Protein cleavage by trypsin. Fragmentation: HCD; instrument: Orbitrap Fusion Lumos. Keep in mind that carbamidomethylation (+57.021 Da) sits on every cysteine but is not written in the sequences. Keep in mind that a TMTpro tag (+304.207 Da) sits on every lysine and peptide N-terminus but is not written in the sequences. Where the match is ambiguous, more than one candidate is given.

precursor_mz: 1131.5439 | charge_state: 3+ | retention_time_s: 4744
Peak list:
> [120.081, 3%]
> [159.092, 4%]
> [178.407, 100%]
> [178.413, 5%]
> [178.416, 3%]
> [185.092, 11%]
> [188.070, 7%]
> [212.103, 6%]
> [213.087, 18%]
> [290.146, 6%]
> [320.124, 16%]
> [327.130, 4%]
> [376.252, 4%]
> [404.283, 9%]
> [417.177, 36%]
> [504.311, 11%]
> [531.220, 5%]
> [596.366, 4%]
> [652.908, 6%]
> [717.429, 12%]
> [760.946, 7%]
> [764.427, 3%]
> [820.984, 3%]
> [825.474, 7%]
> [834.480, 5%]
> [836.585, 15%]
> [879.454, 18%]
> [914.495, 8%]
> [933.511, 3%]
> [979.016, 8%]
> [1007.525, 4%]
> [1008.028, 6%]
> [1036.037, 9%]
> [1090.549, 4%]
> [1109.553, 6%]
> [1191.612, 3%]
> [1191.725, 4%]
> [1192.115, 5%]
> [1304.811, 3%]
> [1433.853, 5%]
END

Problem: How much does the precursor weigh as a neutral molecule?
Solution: 3391.610 Da, found by subtracting 1.00728 from the m/z and multiplying the difference by 3.

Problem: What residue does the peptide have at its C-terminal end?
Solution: Tryptophan (W)

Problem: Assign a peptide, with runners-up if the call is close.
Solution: VKPEELESFCEGGM(ox)LDSDTLNPDW, probability 99%

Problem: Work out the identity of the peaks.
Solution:
| m/z | ion |
|---|---|
| 417.18 | y3 |
| 213.09 | internal PD |
| 320.12 | y2 |
| 836.59 | b2 |
| 717.43 | b7(2+) |
| 185.09 | internal PD-CO |
| 1036.04 | b13(2+) |
| 404.28 | b1 |
| 914.50 | b10(2+) |
| 979.02 | b11(2+) |
| 825.47 | b9-H2O(2+) |
| 760.95 | b8(2+) |
| 1109.55 | b14(2+) |
| 1008.03 | b12(2+) iso1 |
| 652.91 | b6(2+) |
| 212.10 | internal NP |
| 1433.85 | b7 |
| 834.48 | b9(2+) |
| 531.22 | y4 |
| 596.37 | b5(2+) |
| 159.09 | W immonium |
| 327.13 | internal NPD |
| 1007.53 | b12(2+) |
| 1191.73 | b5 |
| 120.08 | F immonium |
| 1304.81 | b6 |